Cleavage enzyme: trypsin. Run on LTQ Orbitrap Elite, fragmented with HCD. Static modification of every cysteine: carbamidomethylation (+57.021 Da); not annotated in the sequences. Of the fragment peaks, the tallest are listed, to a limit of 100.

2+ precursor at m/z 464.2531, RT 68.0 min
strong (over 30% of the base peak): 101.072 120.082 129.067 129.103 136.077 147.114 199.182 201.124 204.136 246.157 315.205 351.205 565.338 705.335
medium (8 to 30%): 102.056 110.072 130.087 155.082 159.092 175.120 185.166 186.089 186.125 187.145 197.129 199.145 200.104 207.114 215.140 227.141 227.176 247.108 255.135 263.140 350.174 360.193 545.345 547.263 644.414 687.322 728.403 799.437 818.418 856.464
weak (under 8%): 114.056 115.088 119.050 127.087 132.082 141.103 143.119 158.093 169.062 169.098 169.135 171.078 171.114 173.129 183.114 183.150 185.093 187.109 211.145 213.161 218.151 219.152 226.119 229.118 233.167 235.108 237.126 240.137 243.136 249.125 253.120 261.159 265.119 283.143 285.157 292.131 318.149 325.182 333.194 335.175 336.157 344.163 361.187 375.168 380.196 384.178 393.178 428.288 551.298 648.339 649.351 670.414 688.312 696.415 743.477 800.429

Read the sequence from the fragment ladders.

Precursor at m/z 464.2531 and 2+, hence neutral mass 926.492 Da.

Stepping through the y ions from the C-terminus, beginning from water plus a proton (19.018):
y1 147.114: +128.096 = K
y2 204.136: +57.022 = G
y3 351.205: +147.069 = F
y5 565.338: +214.133 = a gap that may be L/I + T (this step gives no order)
y6 728.403: +163.065 = Y
y7 799.437: +71.034 = A
y8 856.464: +57.027 = G
What remains between the final y ion and the whole peptide (MH+)? 71.03 = A

Stepping through the b ions from the N-terminus, beginning from a proton (1.007):
b 129.067: +128.060 = a gap that may be Q, or A + G (this step gives no order)
b 200.104: +71.037 = A

So far the sequence reads AGAY(214.133 Da)FGK, with masses in place of the unread parts.

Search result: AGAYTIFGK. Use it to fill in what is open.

Gap 214.133 -> TI (214.132)
Its calculated mass is 926.486 Da, and the precursor gives 926.492.

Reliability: high
Fragment ions: 101.07 a2 | 120.08 F immonium | 129.07 b2 | 129.10 y1-18 | 130.09 y1-17 | 136.08 Y immonium | 147.11 y1 | 186.13 y2-18 | 187.11 y2-17 | 200.10 b3 | 204.14 y2 | 292.13 internal GAY | 318.15 internal AYT-18 | 333.19 y3-18 | 336.16 internal AYT | 351.21 y3 | 393.18 internal GAYT | 565.34 y5 | 728.40 y6 | 799.44 y7 | 856.46 y8